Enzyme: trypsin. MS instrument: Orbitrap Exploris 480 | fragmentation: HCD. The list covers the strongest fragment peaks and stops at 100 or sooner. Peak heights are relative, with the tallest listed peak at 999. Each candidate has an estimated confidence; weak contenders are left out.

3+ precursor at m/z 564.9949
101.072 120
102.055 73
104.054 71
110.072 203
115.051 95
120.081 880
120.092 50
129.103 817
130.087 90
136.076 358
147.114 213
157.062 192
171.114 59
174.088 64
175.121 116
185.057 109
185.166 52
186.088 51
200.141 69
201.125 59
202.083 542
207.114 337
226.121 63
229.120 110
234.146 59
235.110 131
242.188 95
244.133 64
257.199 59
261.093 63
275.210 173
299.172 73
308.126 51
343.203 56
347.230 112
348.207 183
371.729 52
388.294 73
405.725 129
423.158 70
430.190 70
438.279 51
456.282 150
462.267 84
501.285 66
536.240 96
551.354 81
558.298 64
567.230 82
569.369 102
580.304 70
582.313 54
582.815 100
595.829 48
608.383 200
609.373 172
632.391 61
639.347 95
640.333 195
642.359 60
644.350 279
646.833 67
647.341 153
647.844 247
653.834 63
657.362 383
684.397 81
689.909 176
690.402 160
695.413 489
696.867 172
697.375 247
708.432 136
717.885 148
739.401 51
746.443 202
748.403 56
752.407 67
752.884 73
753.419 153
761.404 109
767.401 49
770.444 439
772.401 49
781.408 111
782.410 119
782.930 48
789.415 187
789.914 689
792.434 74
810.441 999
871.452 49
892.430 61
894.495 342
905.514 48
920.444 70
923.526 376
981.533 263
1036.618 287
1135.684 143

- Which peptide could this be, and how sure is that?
  SNLDKVLIDSGYLKK
P(correct): 0.99
Lower-ranked matches: nothing close

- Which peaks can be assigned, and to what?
  810.441	y7
129.103	y1-H2O
202.083	b2
695.413	y6
770.444	b7
657.362	b6
923.526	y8
136.076	Imm-Y
1036.618	y9
981.533	b9-NH3
147.114	y1
746.443	y13++
608.383	y5
640.333	b6-NH3
348.207	y6++
689.909	y12++
275.210	y2
753.419	b7-NH3
456.282	internal LDKV
1135.684	y10
405.725	y7++
229.120	internal LD
185.057	b2-NH3
639.347	b6-H2O
242.188	internal LK
130.087	y1-NH3
462.267	y8++
551.354	y4
792.434	y7-H2O
388.294	y3
430.190	b4
558.298	b5
174.088	a2
632.391	y11++
257.199	y2-H2O
201.125	internal LD-CO
308.126	internal SGY
905.514	y8-H2O